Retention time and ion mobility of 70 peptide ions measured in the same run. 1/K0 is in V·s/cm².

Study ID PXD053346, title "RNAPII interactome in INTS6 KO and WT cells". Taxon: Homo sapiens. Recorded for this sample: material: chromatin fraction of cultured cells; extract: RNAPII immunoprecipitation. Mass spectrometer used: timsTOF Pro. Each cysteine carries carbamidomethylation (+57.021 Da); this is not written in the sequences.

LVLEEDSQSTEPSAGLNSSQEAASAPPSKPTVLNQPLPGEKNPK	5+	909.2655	24.6	1.082
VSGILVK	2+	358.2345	16.0	0.693
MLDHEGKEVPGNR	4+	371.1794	8.4	0.709
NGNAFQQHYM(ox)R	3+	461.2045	10.2	0.733
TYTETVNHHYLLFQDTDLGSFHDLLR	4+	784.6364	35.0	1.011
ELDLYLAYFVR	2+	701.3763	42.7	1.025
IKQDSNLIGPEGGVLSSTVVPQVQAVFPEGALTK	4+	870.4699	40.6	1.008
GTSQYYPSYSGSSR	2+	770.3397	15.2	0.980
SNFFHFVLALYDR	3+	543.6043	42.4	0.810
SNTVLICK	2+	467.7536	14.0	0.789
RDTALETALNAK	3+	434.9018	17.0	0.769
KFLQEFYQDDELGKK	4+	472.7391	23.2	0.753
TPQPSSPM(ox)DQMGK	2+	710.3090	10.1	0.920
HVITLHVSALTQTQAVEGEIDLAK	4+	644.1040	30.4	0.921
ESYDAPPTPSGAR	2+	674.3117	13.2	0.898
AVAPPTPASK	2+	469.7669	10.3	0.779
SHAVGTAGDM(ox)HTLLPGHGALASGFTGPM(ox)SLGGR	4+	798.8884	24.0	1.008
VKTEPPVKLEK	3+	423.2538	10.8	0.775
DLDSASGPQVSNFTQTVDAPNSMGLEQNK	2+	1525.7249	30.9	1.406
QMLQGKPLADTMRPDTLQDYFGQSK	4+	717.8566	29.7	0.942
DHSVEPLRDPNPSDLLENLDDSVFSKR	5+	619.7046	37.7	0.860
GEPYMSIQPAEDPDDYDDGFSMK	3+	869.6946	31.8	0.971
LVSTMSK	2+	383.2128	12.9	0.704
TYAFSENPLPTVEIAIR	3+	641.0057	38.2	0.909
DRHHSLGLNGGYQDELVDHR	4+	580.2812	16.7	0.837
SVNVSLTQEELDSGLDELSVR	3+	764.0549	37.0	1.008
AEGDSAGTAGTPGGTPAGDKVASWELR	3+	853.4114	22.4	0.940
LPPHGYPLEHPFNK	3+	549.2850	18.2	0.817
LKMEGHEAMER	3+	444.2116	9.0	0.749
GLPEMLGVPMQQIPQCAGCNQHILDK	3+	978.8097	34.0	1.035
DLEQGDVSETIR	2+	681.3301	18.4	0.927
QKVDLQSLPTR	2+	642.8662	16.6	0.918
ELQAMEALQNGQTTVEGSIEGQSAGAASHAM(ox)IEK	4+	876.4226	30.9	1.093
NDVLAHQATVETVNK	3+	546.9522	14.1	0.810
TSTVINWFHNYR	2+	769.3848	28.6	1.037
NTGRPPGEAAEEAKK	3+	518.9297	5.3	0.788
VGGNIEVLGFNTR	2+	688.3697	29.3	0.944
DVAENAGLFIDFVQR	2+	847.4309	41.9	1.048
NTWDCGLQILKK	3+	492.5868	26.9	0.751
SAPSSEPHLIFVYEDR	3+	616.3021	27.8	0.820
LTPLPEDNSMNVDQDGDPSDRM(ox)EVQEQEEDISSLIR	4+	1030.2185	34.3	0.986
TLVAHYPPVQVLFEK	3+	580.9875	32.4	0.800
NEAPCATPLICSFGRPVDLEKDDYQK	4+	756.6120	29.4	0.964
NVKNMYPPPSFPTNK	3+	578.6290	16.5	0.824
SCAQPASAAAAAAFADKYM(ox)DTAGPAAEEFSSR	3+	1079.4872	29.7	1.062
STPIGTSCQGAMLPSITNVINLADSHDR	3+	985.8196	40.3	1.012
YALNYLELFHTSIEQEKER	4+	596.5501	34.2	0.845
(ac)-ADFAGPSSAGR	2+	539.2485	19.5	0.851
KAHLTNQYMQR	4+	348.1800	8.7	0.697
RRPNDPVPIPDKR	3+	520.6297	10.3	0.769
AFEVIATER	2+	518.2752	20.8	0.848
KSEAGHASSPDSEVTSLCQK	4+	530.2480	11.9	0.828
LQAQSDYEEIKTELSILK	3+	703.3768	33.9	0.944
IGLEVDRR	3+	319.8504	13.6	0.677
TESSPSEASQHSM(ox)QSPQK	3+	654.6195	5.6	0.816
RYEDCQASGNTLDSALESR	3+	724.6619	18.5	0.865
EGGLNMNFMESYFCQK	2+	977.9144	39.3	1.105
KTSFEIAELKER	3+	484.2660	17.7	0.809
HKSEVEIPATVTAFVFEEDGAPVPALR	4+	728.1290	39.0	0.902
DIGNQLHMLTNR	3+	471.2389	25.3	0.795
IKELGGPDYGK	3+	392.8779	11.9	0.741
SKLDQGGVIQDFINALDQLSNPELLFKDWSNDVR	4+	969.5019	43.0	1.071
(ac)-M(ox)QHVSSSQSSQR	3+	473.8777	5.5	0.755
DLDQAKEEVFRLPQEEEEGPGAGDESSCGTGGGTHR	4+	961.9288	24.9	1.088
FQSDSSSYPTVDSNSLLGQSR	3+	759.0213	26.0	0.959
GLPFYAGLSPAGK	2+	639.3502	31.2	0.931
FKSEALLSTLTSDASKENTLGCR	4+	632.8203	29.2	0.890
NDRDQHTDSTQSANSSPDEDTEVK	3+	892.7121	7.4	0.901
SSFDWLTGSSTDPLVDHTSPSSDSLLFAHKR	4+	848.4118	33.7	1.026
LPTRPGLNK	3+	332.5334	10.4	0.679